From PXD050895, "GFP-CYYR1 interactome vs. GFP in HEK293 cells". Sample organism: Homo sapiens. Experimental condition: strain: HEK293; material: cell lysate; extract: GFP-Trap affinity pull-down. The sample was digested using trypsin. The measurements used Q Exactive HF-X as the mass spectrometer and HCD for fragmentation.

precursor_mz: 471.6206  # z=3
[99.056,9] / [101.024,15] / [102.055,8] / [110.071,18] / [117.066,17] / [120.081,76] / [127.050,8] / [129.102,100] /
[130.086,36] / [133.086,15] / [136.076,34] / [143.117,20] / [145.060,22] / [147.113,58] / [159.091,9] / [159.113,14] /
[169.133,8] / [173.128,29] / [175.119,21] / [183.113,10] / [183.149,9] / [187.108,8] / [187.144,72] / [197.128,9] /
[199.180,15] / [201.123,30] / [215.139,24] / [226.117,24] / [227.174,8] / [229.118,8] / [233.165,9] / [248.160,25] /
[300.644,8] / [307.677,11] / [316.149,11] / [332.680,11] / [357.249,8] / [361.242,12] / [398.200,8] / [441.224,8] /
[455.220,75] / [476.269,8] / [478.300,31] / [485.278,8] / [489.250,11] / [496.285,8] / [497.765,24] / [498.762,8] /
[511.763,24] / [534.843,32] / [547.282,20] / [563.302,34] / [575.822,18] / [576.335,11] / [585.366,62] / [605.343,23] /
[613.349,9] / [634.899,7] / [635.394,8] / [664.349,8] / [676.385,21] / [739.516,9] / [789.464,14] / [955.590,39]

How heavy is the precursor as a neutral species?
Using (m/z − 1.00728) × 3, the mass is 1411.840 Da.

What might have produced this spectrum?
GSVTLSEIRLPLK
Assignment confidence: 99%
Runners-up: nothing close

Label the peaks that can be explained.
102.055 is imm E | 117.066 is a2 | 127.050 is b2-18 | 129.102 is y1-18 | 130.086 is y1-17 | 145.060 is b2 | 147.113 is y1 | 226.117 is b3-18 | 357.249 is y3 | 478.300 is y8^2 | 534.843 is y9^2 | 585.366 is y10^2 | 634.899 is y11^2 | 739.516 is y6 | 955.590 is y8

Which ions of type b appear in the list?
b2.

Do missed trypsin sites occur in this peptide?
Cleavage was missed after R9, for a total of 1.

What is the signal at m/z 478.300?
Peak at m/z 478.300, assigned y8^2: the last 8 residues (SEIRLPLK), charge 2+.

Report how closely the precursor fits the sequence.
Error in ppm: +0.1 (calculated m/z 471.6206).